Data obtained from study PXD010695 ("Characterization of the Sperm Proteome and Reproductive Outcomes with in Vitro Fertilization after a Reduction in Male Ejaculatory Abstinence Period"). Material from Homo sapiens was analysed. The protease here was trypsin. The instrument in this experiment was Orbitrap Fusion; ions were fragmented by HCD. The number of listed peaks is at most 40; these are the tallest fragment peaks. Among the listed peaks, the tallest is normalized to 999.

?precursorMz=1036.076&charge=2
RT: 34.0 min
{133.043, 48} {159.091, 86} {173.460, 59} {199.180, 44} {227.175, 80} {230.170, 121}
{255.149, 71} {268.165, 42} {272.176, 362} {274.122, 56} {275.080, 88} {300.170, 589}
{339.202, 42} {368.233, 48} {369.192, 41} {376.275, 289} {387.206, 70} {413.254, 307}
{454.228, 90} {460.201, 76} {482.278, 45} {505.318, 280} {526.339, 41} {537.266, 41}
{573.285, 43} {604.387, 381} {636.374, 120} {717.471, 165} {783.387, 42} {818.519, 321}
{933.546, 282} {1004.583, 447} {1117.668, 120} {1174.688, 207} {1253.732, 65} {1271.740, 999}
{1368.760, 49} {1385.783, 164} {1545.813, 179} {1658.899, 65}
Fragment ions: 376.275 is y(1), 505.318 is y(2), 604.387 is y(3), 717.471 is y(4), 818.519 is y(5), 933.546 is y(6), 1004.583 is y(7), 1117.668 is y(8), 1174.688 is y(9), 1271.740 is y(10), 636.374 is y(10)^2, 1385.783 is y(11), 1545.813 is y(12), 1658.899 is y(13), 300.170 is b(2), 413.254 is b(3), 526.339 is b(4), 1253.732 is y(10)-H2O, 1368.760 is y(11)-NH3, 783.387 is b(6)-NH3, 272.176 is a(2), 199.180 is internal-LL-CO, 227.175 is internal-LL, 268.165 is internal-PGL, 274.122 is internal-LC(cam), 275.080 is internal-C(cam)N, 339.202 is internal-PGLA, 387.206 is internal-LLC(cam), 454.228 is internal-PGLAD, 133.043 is imm C(cam), 159.091 is imm W, 230.170 is whole tag
Best candidate: WLLLC(cam)NPGLADTIVEK(tmt), high
Theoretical neutral mass: 2070.1386 Da
Explained intensity: 94%
Backbone bonds with an ion: 14 of 15
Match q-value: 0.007
Stretches of unproven order: W1-L2